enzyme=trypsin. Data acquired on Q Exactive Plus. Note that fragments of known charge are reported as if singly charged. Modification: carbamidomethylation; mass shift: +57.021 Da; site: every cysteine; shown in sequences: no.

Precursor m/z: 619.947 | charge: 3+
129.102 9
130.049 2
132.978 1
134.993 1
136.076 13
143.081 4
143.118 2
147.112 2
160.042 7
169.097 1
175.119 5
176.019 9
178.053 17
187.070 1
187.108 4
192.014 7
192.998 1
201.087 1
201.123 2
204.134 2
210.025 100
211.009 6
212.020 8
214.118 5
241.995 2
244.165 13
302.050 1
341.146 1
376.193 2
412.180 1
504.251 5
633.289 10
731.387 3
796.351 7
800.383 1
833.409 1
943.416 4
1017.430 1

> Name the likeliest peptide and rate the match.
AAAVSEAEADFYEQNSR 99%

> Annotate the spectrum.
175.12 (y1), 376.19 (y3), 504.25 (y4), 633.29 (y5), 796.35 (y6), 943.42 (y7), 143.08 (b2), 214.12 (b3), 800.38 (b9), 136.08 (imm Y)